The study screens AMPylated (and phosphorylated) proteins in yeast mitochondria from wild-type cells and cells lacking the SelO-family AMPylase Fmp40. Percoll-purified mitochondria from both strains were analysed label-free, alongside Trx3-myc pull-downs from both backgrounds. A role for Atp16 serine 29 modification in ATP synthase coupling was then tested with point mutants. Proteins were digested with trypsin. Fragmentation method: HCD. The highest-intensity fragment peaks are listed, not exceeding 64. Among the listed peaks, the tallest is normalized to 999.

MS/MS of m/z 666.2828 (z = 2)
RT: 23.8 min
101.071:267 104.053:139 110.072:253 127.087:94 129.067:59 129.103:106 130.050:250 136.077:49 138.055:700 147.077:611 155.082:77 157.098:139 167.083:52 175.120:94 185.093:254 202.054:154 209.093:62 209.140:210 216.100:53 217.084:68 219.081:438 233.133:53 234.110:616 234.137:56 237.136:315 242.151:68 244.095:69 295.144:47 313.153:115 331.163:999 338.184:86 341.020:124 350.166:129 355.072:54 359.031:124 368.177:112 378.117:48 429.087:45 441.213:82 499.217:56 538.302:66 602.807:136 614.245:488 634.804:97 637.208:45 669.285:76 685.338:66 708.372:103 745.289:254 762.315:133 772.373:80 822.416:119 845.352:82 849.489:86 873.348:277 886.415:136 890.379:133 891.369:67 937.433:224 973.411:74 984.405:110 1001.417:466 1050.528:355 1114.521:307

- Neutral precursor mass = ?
  Take the m/z, subtract 1.00728, multiply what remains by 2, and you get 1330.551 Da.

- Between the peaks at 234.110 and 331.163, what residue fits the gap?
  The separation is 97.053, consistent with proline (P) at residue mass 97.053.

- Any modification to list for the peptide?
  No.

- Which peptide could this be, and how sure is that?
  HVMMDMQQPSQ [0.99]

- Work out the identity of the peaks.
  y1+ 147.077; y2+ 234.110; y3+ 331.163; b2+ 237.136; b3+ 368.177; b4+ 499.217; b5+ 614.245; b6+ 745.289; b7+ 873.348; y1-H2O+ 129.067; y1-NH3+ 130.050; y2-H2O+ 216.100; y2-NH3+ 217.084; y3-H2O+ 313.153; y4-H2O+ 441.213; b3-H2O+ 350.166; a2+ 209.140; a7+ 845.352; int. PS-CO 157.098; int. PS-H2O 167.083; int. PS 185.093; int. MMD 378.117; immonium Q 101.071; immonium M 104.053; immonium H 110.072

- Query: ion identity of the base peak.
  The peak at m/z 331.163 is assigned to y3+, which represents the last 3 residues (PSQ), charge 1+.

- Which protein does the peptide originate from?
  Small ribosomal subunit protein uS17m (MRPS17, Q03246), residues 227 to 237.

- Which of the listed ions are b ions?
  b2, b3, b4, b5, b6 and b7.